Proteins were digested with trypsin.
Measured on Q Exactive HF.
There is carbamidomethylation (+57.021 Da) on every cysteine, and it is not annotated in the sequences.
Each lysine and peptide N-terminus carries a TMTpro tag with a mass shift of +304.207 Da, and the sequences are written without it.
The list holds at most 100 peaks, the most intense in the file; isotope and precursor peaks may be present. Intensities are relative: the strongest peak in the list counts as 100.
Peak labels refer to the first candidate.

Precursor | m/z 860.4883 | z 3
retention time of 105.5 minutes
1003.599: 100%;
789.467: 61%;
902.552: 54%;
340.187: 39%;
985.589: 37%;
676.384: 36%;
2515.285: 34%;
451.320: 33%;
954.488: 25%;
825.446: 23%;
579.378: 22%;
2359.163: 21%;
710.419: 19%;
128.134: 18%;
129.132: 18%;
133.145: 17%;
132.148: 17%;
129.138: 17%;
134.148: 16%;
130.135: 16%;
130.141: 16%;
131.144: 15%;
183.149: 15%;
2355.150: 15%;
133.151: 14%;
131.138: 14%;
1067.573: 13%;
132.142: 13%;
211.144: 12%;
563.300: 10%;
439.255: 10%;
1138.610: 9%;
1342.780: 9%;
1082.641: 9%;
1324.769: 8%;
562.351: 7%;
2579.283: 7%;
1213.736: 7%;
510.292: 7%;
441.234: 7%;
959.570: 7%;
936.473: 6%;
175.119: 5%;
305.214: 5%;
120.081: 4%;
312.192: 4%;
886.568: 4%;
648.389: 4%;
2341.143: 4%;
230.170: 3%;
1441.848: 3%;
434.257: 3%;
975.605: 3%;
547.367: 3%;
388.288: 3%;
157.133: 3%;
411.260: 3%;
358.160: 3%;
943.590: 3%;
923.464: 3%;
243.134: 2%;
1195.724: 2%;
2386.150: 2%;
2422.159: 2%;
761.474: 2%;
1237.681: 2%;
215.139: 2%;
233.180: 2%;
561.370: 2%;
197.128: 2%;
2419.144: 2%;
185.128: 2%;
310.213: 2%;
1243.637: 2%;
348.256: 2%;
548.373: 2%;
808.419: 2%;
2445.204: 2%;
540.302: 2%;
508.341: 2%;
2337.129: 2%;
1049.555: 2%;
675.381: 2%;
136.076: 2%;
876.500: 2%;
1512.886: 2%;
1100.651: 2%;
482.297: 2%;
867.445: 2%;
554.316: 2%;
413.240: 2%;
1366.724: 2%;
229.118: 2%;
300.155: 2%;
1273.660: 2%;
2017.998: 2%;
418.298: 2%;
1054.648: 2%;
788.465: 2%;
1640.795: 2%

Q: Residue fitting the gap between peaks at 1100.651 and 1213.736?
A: A difference of 113.085 is observed; it matches leucine or isoleucine (L/I), residue mass 113.084.

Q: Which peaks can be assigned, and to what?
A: 1003.599 = b6; 789.467 = b4; 902.552 = b5; 340.187 = internal-PIE; 985.589 = b6-H2O; 676.384 = b3; 451.320 = y1; 954.488 = y5; 825.446 = y4; 579.378 = y2; 710.419 = y3; 128.134 = reporter ion; 129.132 = reporter ion; 133.145 = reporter ion; 132.148 = reporter ion; 129.138 = reporter ion; 134.148 = reporter ion; 130.135 = reporter ion; 130.141 = reporter ion; 131.144 = reporter ion; 183.149 = internal-PI-CO; 133.151 = reporter ion; 131.138 = reporter ion; 1067.573 = y6; 132.142 = reporter ion; 211.144 = internal-PI; 563.300 = b2; 439.255 = internal-PIEV; 1138.610 = y7; 1342.780 = b9; 1082.641 = b7-H2O; 1324.769 = b9-H2O; 562.351 = y2-NH3; 1213.736 = b8; 510.292 = internal-PIEVA; 441.234 = internal-TPIE; 936.473 = y5-H2O; 305.214 = cleaved tag; 312.192 = internal-LTP; 648.389 = a3; 1441.848 = b10; 434.257 = b1; 975.605 = a6; 157.133 = internal-AI-CO; 358.160 = internal-IED; 243.134 = internal-EI; 1195.724 = b8-H2O; 761.474 = a4; 1237.681 = y8; 215.139 = internal-LT; 561.370 = y2-H2O; 197.128 = internal-LT-H2O; 185.128 = internal-AI; 808.419 = y4-NH3; 1049.555 = y6-H2O; 1512.886 = b11; 1100.651 = b7; 413.240 = internal-IEVA; 1366.724 = y9; 229.118 = internal-EV; 300.155 = internal-EVA

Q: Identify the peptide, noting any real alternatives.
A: EEIILTPIEVAIEDMQK (confidence 99%)

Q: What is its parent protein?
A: Dedicator of cytokinesis 7 (Dock7, A0A8I6ACL2), residues 1977 to 1993.

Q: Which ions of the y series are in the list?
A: y1, y2, y3, y4, y5, y6, y7, y8 and y9.